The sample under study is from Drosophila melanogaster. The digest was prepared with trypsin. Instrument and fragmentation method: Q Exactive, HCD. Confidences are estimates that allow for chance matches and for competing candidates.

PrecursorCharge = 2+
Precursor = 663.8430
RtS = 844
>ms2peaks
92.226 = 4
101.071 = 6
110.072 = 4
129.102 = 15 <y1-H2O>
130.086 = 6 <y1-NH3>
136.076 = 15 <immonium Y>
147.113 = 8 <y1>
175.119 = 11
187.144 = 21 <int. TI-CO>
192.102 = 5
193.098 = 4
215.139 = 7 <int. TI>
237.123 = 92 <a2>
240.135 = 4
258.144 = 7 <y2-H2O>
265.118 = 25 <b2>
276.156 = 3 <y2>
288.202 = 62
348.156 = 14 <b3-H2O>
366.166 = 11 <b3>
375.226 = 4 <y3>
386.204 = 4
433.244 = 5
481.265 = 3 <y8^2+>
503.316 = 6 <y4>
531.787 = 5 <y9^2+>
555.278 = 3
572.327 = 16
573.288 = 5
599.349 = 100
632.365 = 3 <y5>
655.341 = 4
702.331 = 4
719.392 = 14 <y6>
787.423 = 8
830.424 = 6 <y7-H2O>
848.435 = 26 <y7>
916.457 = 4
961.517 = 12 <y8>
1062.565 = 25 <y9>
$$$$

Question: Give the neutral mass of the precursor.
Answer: Subtract 1.00728 from the m/z and multiply the result by 2: 1325.671 Da.

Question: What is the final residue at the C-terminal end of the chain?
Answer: Lysine (K).

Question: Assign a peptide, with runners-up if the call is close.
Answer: TYTIESEKVEK, probability 0.99

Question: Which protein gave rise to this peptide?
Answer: Larval serum protein 1 beta chain (Lsp1beta, P11996), residues 573 to 583.